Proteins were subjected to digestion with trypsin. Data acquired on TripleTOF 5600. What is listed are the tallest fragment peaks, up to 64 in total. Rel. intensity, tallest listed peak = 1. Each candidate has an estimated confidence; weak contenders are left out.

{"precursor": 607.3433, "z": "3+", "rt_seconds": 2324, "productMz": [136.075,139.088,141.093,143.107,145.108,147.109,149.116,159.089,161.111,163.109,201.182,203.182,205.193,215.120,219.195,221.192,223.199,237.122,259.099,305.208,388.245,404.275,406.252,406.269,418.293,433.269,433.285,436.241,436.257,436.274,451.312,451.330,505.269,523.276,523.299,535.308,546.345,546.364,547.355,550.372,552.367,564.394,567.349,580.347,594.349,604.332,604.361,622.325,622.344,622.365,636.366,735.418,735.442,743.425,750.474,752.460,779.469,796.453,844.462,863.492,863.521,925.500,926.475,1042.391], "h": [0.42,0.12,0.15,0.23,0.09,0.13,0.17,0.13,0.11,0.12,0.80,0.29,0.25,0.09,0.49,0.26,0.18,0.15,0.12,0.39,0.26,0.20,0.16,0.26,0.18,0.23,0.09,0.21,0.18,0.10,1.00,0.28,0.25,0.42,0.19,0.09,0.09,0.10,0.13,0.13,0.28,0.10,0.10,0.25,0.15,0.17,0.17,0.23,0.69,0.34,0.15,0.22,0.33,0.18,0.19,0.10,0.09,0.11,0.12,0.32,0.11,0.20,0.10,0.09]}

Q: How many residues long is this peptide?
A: A total of 10 residues.

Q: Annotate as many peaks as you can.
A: y1 +K[iTRAQ8plex] (451.312), y2 +E (580.347), y3 +Y (743.425), y4 +T (844.462), b1 +[iTRAQ8plex]-M (436.257), b2 +S (523.276), b3 +V (622.344), b4 +L (735.442), b5 +Q (863.492), b2-H2O (505.269), b3-H2O (604.332), a3 (594.349), Y immonium (136.075), cleaved tag (305.208)

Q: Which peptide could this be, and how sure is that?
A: {"[iTRAQ8plex]-MSVLQITYEK[iTRAQ8plex]": "very likely, 90%"}